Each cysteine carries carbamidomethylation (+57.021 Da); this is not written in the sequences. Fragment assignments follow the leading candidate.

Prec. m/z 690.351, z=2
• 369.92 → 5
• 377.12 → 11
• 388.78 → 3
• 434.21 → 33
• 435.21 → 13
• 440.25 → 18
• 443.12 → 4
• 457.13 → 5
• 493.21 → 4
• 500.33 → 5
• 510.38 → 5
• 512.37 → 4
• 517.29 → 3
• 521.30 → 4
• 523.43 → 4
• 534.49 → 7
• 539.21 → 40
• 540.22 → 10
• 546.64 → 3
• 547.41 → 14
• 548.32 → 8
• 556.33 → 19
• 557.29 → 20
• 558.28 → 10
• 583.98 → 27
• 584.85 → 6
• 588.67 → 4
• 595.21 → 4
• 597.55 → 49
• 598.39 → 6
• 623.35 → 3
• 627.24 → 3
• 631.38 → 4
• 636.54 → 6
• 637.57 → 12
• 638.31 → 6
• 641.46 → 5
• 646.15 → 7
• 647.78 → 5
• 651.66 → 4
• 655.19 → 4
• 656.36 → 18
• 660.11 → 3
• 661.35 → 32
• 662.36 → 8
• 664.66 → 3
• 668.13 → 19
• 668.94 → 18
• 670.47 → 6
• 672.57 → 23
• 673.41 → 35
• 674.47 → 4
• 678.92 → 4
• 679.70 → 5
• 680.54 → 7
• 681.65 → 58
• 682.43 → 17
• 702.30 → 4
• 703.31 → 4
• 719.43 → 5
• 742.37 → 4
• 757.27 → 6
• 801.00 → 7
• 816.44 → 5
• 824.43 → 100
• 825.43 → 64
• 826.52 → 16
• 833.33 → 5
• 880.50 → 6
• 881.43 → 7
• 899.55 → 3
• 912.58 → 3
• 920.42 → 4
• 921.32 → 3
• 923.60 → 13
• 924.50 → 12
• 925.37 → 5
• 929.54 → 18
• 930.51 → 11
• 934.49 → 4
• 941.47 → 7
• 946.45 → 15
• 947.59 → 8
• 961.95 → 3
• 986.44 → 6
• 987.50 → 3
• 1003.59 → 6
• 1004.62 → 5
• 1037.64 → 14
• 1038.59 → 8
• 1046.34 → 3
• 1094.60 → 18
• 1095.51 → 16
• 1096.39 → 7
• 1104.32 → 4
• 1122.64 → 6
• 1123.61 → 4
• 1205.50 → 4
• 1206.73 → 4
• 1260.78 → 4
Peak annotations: 377.12 -> y3 +TTR, 434.21 -> y4 +G, 547.41 -> y5 +I, 661.35 -> y6 +N, 824.43 -> y7 +Y, 923.60 -> y8 +V, 1037.64 -> y9 +N, 1094.60 -> y10 +G, 597.55 -> y11 2+ +V, 457.13 -> b5, 556.33 -> b6 +V, 719.43 -> b7 +Y, 833.33 -> b8 +N, 946.45 -> b9 +I, 1003.59 -> b10 +G, 1205.50 -> b12 +TT, 440.25 -> b5-NH3, 702.30 -> b7-NH3, 816.44 -> b8-NH3, 929.54 -> b9-NH3, 986.44 -> b10-NH3, 681.65 -> prec-H2O 2+, 435.21 -> y4 iso1, 662.36 -> y6 iso1, 825.43 -> y7 iso1, 930.51 -> b9-NH3 iso1, 947.59 -> b9 iso1, 987.50 -> b10-NH3 iso1, 1004.62 -> b10 iso1, 1038.59 -> y9 iso1
Best candidate: GEVGNVYNIGTTR [firm, 99%]
Matched intensity: 51% | Bond coverage: 10 of 12 | Protein match: UDP-glucose 4,6-dehydratase (KP509_24G062900, A0A8T2RV63) | Residues: 244-256 | Taxon: Ceratopteris richardii

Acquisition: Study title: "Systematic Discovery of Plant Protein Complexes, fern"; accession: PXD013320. The sample is from Ceratopteris richardii. Recorded for this sample: run type: fraction series; material: frond extract; extract: native extract, size exclusion chromatography. Protease for the digest: trypsin. MS/MS acquired on Orbitrap Fusion. The fragment scans are low resolution (about ±0.5 m/z).